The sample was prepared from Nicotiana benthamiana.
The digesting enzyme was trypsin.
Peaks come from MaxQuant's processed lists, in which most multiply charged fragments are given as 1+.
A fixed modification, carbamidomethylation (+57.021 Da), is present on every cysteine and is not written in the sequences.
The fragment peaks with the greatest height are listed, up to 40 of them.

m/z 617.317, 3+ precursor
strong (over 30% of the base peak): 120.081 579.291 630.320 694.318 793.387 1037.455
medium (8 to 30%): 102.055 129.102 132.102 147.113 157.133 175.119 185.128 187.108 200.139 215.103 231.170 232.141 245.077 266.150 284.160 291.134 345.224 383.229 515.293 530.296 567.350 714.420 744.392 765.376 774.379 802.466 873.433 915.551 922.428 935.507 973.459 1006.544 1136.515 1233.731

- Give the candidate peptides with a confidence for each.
  IAPSVVFVDEVDSM[Oxidation]LGR
Estimated confidence: secure

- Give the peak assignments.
  175.119 [y1], 232.141 [y2], 345.224 [y3], 579.291 [y5], 694.318 [y6], 793.387 [y7], 922.428 [y8], 1037.455 [y9], 1136.515 [y10], 185.128 [b2], 567.350 [b6], 714.420 [b7], 515.293 [y5-CH4SO], 630.320 [y6-CH4SO], 973.459 [y9-CH4SO], 157.133 [a2], 187.108 [int. SV], 215.103 [int. VD], 245.077 [int. DE], 266.150 [int. PSV-H2O], 284.160 [int. PSV], 383.229 [int. PSVV], 530.296 [int. PSVVF], 102.055 [immonium E], 120.081 [immonium F]

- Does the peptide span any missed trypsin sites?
  No.

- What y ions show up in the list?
  y1, y2, y3, y5, y6, y7, y8, y9 and y10.

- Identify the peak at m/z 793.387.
  The identity of the m/z 793.387 peak is y7: the last 7 residues (VDSMLGR), charge 1+.

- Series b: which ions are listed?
  b2, b6 and b7.